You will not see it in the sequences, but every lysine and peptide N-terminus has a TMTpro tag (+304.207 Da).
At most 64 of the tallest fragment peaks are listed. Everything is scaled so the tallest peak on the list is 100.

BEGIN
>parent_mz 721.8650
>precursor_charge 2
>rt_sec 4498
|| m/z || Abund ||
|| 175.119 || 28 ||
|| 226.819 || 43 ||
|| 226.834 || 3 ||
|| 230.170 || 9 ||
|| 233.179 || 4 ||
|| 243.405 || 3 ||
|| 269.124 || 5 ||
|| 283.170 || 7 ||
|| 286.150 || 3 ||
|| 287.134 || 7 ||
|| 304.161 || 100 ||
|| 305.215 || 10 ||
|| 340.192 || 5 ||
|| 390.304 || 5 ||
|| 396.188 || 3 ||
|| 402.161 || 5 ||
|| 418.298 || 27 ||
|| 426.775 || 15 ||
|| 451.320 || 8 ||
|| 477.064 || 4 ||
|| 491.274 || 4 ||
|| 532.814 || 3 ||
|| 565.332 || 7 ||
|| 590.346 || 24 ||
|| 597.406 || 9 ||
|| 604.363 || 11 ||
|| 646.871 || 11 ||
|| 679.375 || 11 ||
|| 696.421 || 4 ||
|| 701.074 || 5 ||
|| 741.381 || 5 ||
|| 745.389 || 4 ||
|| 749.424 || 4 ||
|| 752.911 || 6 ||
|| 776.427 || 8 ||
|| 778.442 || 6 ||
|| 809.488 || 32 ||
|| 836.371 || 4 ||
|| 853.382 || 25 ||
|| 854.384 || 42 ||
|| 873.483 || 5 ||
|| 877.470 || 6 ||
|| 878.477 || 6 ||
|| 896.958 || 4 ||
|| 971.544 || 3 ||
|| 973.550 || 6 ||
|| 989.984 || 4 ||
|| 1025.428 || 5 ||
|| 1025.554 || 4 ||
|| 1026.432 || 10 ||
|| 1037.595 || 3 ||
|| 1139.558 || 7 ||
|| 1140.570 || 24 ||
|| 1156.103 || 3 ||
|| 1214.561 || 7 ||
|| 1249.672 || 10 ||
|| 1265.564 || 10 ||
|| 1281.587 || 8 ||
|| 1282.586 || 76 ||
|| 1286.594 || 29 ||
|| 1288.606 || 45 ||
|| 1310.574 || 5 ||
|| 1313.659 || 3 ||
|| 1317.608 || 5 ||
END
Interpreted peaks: y1 = 175.119 | y2-H2O = 286.150 | y2-NH3 = 287.134 | y2 = 304.161 | tag ion = 305.215 | a1 = 390.304 | y3-NH3 = 402.161 | b1 = 418.298 | b3 = 590.346 | b4 = 776.427 | y6 = 853.382 | b5 = 877.470 | b5+i = 878.477 | y8 = 1025.428 | b7 = 1139.558
Peptide: LGDWTFDER 99%
Modifications: only the fixed ones; Elemental formula: C59[13C]7H96N14[15N]2O20; Matched intensity: 33%; Backbone bonds with an ion: 6 of 8; Neutral mass: 1441.715 Da; Stretches of unproven order: G2-D3, F6-D7

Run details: Proteins were subjected to digestion with trypsin. Instrument = Orbitrap Fusion Lumos.